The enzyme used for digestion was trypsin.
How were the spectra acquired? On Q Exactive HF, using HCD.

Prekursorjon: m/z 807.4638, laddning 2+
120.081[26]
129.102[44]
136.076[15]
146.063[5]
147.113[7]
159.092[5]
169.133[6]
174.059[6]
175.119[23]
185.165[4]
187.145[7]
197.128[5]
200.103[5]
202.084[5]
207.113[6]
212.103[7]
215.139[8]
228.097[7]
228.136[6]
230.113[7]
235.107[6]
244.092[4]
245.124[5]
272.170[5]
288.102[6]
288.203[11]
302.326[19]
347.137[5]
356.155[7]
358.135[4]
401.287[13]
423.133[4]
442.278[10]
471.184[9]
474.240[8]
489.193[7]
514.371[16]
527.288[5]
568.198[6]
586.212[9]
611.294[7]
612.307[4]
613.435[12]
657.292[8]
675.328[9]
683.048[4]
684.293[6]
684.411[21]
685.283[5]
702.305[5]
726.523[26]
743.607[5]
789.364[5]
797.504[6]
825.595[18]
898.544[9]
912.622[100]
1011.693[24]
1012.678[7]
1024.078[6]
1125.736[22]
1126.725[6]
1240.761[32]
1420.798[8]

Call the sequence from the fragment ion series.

Precursor m/z = 807.4638, charge = 2+, neutral mass = 1612.913 Da.

y series from the C-terminal end, starting value H2O + H+ (19.018):
y1 175.119: +156.101 = R
y2 288.203: +113.084 = L/I
y3 401.287: +113.084 = L/I
y4 514.371: +113.084 = L/I
y5 613.435: +99.064 = V
y6 726.523: +113.088 = L/I
y7 825.595: +99.072 = V
y8 912.622: +87.027 = S
y9 1011.693: +99.071 = V
y10 1125.736: +114.043 = N
y11 1240.761: +115.025 = D
End of the y ladder to MH+: 373.16 = an unresolved gap

b-ion ladder, read starting at the N-terminus, from a single proton (1.007):
b(n) 489.193: +488.186 = an unresolved gap
b(n) 702.305: +213.112 = a gap that could be G + R, or N + V

Partial sequence: (373.16 Da)DNVSVLVLLLR. Each L may be isoleucine.

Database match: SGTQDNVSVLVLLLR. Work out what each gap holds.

373.16 = SGTQ (calculated 373.160)
Whole peptide: calculated 1612.915 Da, measured 1612.913.

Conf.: 99%
Peak labels: 175.119 = y1+ +R, 288.203 = y2+ +L, 401.287 = y3+ +L, 514.371 = y4+ +L, 613.435 = y5+ +V, 726.523 = y6+ +L, 825.595 = y7+ +V, 912.622 = y8+ +S, 1011.693 = y9+ +V, 1125.736 = y10+ +N, 1240.761 = y11+ +D, 489.193 = b5+, 702.305 = b7+ +NV, 228.097 = b3-H2O+, 356.155 = b4-H2O+, 471.184 = b5-H2O+, 586.212 = b6-NH3+, 684.293 = b7-H2O+, 685.283 = b7-NH3+, 212.103 = int(TQ-H2O), 230.113 = int(TQ), 244.092 = int(QD), 358.135 = int(QDN)